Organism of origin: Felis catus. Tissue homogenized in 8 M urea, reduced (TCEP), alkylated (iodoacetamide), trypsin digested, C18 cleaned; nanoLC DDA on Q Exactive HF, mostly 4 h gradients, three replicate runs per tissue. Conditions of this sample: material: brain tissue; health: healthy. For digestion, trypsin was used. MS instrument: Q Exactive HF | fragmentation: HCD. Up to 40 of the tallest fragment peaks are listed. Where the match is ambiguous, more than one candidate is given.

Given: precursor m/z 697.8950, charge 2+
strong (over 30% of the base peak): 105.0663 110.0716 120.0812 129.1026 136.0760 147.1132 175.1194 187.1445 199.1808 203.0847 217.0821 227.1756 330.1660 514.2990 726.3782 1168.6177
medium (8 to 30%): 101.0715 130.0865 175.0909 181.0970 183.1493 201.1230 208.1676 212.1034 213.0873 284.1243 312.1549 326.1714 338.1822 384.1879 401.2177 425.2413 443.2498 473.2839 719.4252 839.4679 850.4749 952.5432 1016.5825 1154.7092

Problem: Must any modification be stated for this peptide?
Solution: No, none to report.

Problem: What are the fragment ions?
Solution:
y1 +R: 175.1194
y3 +PE: 401.2177
y4 +I: 514.2990
y6 +PD: 726.3782
y7 +L: 839.4679
y8 +L: 952.5432
y10 +SE: 1168.6177
b2 +LI: 227.1756
b4 +SE: 443.2498
y3-17: 384.1879
b4-18: 425.2413
a2: 199.1808
internal ISE-18: 312.1549
internal LPD: 326.1714
internal ISE: 330.1660

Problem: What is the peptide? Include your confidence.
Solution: LISELLPDIPER
Estimated confidence: confident
Next best: none found

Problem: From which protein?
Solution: Sorbin and SH3 domain containing 2 (SORBS2, A0ABI7X4B2), residues 1161 to 1172.